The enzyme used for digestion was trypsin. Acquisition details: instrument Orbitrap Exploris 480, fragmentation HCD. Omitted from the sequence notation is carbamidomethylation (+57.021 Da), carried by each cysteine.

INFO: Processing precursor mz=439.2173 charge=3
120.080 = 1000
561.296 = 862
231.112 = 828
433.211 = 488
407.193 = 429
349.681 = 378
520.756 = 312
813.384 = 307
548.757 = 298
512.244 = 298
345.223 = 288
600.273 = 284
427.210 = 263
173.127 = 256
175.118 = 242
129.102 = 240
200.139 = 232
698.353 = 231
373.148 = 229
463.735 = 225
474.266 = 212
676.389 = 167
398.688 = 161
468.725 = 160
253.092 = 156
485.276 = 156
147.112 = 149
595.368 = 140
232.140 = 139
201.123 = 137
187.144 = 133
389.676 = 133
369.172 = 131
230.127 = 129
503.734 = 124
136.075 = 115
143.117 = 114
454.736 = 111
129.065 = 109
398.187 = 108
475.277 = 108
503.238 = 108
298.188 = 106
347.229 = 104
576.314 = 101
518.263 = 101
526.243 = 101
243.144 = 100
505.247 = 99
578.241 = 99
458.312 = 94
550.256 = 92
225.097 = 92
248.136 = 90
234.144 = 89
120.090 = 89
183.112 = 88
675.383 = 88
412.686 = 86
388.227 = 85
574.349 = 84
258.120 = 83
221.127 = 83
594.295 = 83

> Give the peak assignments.
175.118 y1 +R
232.140 y2 +G
345.223 y3 +I
474.266 y4 +E
561.296 y5 +S
698.353 y6 +H
349.681 y6++
813.384 y7 +D
407.193 y7++
463.735 y8++ +I
520.756 y9++ +N
594.295 y10++ +F
398.187 y7-H2O++
454.736 y8-H2O++
512.244 y9-NH3++
258.120 b2-H2O
373.148 b3-NH3
600.273 b5-H2O
369.172 b6-H2O++
412.686 b7-H2O++
248.136 a2
433.211 precursor-H2O+++
225.097 int. HS
253.092 int. DH
120.080 imm F

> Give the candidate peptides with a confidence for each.
QFNIDHSEIGR
Match probability: 0.99